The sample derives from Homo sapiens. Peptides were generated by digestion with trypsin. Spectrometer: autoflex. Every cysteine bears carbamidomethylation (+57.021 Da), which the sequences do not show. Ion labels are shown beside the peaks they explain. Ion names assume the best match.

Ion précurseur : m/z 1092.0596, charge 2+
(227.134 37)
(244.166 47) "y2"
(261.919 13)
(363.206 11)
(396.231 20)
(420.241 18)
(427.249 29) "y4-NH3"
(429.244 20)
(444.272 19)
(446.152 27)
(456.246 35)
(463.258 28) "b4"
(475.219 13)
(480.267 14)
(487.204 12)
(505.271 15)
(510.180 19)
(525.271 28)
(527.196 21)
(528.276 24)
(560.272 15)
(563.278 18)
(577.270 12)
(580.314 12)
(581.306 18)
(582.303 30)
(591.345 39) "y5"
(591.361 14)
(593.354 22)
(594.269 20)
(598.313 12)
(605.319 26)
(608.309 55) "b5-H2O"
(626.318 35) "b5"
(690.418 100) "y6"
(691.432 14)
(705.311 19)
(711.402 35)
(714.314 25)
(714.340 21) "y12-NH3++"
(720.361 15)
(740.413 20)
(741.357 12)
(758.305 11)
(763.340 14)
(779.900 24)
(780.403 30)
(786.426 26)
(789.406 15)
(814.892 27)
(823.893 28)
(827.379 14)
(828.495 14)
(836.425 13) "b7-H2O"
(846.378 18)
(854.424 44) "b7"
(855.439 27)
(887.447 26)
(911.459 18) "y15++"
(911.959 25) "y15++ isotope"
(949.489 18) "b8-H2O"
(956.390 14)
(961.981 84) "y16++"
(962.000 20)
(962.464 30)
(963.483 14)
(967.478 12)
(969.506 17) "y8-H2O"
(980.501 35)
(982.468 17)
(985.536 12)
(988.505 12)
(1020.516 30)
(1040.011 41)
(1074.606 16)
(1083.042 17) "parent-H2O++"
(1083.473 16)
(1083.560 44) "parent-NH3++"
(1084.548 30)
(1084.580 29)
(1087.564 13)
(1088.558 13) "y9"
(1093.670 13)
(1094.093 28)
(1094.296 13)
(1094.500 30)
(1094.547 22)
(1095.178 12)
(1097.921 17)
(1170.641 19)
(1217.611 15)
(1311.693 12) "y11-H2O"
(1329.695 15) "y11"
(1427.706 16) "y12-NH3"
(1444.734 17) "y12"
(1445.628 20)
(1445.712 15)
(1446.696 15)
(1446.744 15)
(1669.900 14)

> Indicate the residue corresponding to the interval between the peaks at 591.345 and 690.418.
Spacing 99.073 -> valine (V), residue mass 99.068.

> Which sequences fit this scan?
IFTTYLDLQTCHVFSLPK
P(correct): 99%

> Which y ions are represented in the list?
y2, y5, y6, y9, y11, y12, y15 and y16.

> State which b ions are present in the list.
b4, b5 and b7.

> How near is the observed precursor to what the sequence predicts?
Theoretical m/z 1092.0639; mass error -3.9 ppm.

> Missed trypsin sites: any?
No.